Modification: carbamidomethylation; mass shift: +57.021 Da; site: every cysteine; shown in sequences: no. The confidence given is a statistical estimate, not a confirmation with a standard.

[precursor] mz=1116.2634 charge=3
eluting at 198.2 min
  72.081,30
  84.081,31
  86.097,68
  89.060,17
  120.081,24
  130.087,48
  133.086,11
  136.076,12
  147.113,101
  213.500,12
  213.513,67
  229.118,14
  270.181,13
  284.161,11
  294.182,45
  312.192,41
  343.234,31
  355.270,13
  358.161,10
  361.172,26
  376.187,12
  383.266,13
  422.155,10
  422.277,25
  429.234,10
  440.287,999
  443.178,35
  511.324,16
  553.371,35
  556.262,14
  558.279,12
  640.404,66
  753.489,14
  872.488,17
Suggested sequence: VGIIQDFVDPALTEFVESLVEEYLSIPPVK
Match confidence: fairly high
Mods: none | Formula: C157H244N32O48 | Monoisotopic mass: 3345.7636 Da | Precursor error: +1.4 ppm | Backbone bonds with an ion: 10 of 29 | Protein: Peptide hydrolase (CNAG_04269, J9VWM8) | Residues: 300-329 | Precursor neutral mass: 3345.768 Da | Order not shown by the fragments: V1-I3, D6-V8, D9-Y23, P28-V29
Marked peaks: 72.081 (imm. V), 84.081 (imm. K-NH3), 86.097 (imm. L/I), 120.081 (imm. F), 130.087 (y1-NH3+), 136.076 (imm. Y), 147.113 (y1+), 229.118 (int(VE)), 270.181 (b3+), 294.182 (int(PPV)), 312.192 (y6-NH3++), 343.234 (y3+), 355.270 (a4+), 358.161 (int(VEE)), 376.187 (int(EFV)), 383.266 (b4+), 422.155 (int(EEY)), 422.277 (y4-H2O+), 429.234 (int(VESL)), 440.287 (y4+), 511.324 (b5+), 553.371 (y5+), 640.404 (y6+), 753.489 (y7+), 872.488 (b8+)

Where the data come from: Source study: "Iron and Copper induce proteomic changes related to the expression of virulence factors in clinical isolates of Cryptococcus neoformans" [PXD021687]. Derived from Cryptococcus neoformans VNI. Cells were broken by bead beating in lysis buffer and the cytoplasmic extract was cleaned on a concentrator gel. Proteins were reduced, alkylated and digested in-gel with trypsin. Label-free nanoLC-MS/MS was run on an EASY-nLC1000 with a Q Exactive HF. Conditions of this sample: strain: clinical isolate 2807 (VNI); material: cytoplasmic protein extract of yeast cells; medium: minimal medium. Digestion enzyme: trypsin. Acquisition instrument: Q Exactive HF.